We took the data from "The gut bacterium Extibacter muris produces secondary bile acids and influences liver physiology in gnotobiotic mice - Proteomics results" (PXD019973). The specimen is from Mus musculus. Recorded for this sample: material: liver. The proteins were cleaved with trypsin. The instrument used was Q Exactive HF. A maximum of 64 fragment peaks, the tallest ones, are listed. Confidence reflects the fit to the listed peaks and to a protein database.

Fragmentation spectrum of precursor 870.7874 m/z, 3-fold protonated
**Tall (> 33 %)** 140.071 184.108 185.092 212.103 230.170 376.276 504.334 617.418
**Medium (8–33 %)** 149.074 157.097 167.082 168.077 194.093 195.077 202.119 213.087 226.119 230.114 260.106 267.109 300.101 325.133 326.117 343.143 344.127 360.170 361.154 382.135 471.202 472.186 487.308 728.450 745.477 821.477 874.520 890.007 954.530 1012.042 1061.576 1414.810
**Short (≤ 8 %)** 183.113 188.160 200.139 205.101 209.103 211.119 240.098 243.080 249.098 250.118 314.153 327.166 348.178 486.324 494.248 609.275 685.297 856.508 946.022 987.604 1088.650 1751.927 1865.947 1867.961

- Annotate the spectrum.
  y1 +K[TMT6plex] 376.276, y2 +Q 504.334, y3 +L 617.418, y4 +Q 745.477, y5 +E 874.520, y6 +L 987.604, y7 +T 1088.650, y10 +PQT 1414.810, y12^2 +AR 821.477, y13^2 +H 890.007, y14^2 +E 954.530, y15^2 +D 1012.042, y16^2 +V 1061.576, b2 +QT 230.114, b3 +M 361.154, y2-H2O 486.324, y2-NH3 487.308, y4-NH3 728.450, y5-H2O 856.508, y14-NH3^2 946.022, b2-H2O 212.103, b2-NH3 213.087, b3-H2O 343.143, b3-NH3 344.127, b4-H2O 471.202, b4-NH3 472.186, b6-H2O 685.297, a2 202.119, internal HA 209.103, internal PQ 226.119, internal EH-H2O 249.098, internal MQ 260.106, internal EH 267.109, internal PQT 327.166, internal DEH 382.135, internal EHAR 494.248, tag ion 230.170

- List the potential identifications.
  QTMQVDEHARPQTTLEQLQK[TMT6plex] (high, 99%)

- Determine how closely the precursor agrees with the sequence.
  Calculated m/z: 870.7884; error: -1.2 ppm.

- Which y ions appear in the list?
  y1, y2, y3, y4, y5, y6, y7, y10, y12, y13, y14, y15 and y16.

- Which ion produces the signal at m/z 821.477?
  The ion observed at m/z 821.477 is y12^2. It represents the last 12 residues (ARPQTTLEQLQK), charge 2+.